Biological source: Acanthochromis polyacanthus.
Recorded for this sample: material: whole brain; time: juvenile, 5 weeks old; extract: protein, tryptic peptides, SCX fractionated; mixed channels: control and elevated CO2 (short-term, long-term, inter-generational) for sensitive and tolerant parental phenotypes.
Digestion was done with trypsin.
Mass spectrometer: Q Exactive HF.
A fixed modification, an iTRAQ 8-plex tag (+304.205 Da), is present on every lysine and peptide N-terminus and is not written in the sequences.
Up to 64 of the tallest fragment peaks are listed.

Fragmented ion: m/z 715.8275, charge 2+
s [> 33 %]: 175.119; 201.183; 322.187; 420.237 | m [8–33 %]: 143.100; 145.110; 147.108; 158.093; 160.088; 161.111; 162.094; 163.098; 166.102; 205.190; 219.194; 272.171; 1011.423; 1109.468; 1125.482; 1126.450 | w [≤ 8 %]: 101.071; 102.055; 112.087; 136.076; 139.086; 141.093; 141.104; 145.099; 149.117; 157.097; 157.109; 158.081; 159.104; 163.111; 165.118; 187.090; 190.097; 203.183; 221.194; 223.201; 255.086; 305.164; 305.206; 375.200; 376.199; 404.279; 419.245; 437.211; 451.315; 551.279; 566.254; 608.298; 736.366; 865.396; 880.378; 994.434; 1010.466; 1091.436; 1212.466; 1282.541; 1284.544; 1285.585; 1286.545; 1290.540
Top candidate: DMGQEEDFR [99%]
Modifications: only the fixed ones
Calculated mass: 1429.6450 Da
Precursor error: -3.2 ppm
Share of listed intensity explained: 46%
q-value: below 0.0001
Neutral mass: 1429.640 Da
Residues the ladder does not order: none
Peak annotations: 175.119: y1 | 322.187: y2 | 437.211: y3 | 566.254: y4 | 880.378: y7 | 1011.423: y8 | 420.237: b1 | 551.279: b2 | 608.298: b3 | 736.366: b4 | 865.396: b5 | 994.434: b6 | 1109.468: b7 | 157.109: y1-H2O | 158.093: y1-NH3 | 305.164: y2-NH3 | 101.071: imm(Q) | 102.055: imm(E) | 112.087: imm(R-NH3)